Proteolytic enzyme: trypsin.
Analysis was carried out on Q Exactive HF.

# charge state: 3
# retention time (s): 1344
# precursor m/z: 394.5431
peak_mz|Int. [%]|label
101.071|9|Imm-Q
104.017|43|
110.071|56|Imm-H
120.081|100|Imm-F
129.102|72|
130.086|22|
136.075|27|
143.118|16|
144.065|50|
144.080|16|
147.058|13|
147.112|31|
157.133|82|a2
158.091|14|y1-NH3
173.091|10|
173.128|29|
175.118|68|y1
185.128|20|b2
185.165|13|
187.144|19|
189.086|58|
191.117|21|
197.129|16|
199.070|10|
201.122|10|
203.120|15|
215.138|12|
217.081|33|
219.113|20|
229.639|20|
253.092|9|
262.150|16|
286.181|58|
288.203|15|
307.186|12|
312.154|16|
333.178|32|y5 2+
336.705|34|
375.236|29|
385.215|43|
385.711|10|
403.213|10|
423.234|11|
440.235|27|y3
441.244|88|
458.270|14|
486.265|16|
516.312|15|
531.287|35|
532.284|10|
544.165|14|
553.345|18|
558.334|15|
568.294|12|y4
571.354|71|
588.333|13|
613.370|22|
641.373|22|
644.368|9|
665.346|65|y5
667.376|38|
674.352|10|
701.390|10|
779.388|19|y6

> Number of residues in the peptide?
A total of 10 residues.

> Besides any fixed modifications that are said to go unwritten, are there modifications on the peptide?
No modification to report.

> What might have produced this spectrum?
ALFANPQHQR, 99%

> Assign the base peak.
The ion Imm-F gives the peak at m/z 120.081; it corresponds to the immonium ion of phenylalanine.

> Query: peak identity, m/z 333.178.
At m/z 333.178: y5 2+, corresponding to the last 5 residues (PQHQR), charge 2+.